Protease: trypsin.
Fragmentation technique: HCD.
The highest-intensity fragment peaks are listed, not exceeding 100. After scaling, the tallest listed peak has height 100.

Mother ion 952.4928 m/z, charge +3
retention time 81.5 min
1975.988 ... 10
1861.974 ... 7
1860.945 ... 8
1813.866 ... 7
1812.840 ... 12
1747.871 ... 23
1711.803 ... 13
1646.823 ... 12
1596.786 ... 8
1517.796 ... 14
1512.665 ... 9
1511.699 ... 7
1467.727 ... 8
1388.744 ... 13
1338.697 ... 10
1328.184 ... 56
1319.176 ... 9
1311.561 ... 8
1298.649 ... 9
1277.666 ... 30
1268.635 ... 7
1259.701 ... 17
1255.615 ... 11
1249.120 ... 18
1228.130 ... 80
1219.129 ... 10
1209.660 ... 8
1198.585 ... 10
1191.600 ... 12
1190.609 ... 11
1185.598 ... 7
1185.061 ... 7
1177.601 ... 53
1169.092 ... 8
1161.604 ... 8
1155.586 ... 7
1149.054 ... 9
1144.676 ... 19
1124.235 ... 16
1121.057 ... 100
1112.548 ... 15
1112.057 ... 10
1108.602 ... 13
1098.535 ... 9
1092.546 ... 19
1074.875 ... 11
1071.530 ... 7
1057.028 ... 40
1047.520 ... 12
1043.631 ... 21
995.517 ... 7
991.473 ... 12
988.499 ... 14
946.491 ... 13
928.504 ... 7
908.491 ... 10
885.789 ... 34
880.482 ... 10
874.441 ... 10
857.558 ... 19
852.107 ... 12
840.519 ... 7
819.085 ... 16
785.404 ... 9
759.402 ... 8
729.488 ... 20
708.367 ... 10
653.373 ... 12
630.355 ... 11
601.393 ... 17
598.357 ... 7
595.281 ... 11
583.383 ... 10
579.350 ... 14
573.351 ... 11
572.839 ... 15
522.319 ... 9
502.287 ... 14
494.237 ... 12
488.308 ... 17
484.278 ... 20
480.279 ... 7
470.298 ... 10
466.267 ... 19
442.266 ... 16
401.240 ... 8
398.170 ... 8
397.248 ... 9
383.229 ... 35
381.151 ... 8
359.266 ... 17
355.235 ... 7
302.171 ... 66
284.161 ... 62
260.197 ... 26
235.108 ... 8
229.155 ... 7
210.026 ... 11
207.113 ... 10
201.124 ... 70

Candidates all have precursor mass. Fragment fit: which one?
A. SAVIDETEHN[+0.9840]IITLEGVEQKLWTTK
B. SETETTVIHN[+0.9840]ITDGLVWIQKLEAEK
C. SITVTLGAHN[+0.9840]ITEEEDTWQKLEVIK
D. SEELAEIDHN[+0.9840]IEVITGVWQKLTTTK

C. The number of matched b and y ions is 1 for A, 1 for B, 43 for C and 0 for D.

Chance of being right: 0.99
Explained peaks:
y(19)^2: 1121.057
y(21)^2: 1228.130
b(2): 201.124
b(3): 302.171
b(3)-H2O: 284.161
y(23)^2: 1328.184
y(20)^2: 1177.601
y(17)^2: 1057.028
b(4)-H2O: 383.229
y(23)^3: 885.789
y(22)^2: 1277.666
y(2): 260.197
y(14): 1747.871
y(8): 1043.631
y(6): 729.488
b(5)-H2O: 484.278
y(7): 857.558
y(9): 1144.676
y(18)^2: 1092.546
b(22)^2: 1249.120
y(10): 1259.701
y(4): 488.308
y(5): 601.393
y(3): 359.266
y(9)^2: 572.839
y(19)-NH3^2: 1112.548
y(12): 1517.796
b(5): 502.287
y(16)^2: 988.499
y(11): 1388.744
b(11): 1108.602
b(16): 1711.803
prec-H2O^3: 946.491
y(22)^3: 852.107
y(13): 1646.823
b(17): 1812.840
y(10)^2: 630.355
b(9): 880.482
y(4)-H2O: 470.298
y(5)-H2O: 583.383
b(13): 1338.697
y(14)^2: 874.441
y(21)-H2O^2: 1219.129
y(19)-H2O^2: 1112.057
y(16): 1975.988
y(23)-H2O^2: 1319.176
b(23)^2: 1298.649
y(8)^2: 522.319
b(4): 401.240
internal GAHN[+0.9840]: 381.151
b(12): 1209.660
y(15): 1860.945
b(14): 1467.727
y(20)-NH3^2: 1169.092
b(15): 1596.786
y(12)^2: 759.402
b(10): 995.517
y(7)-NH3: 840.519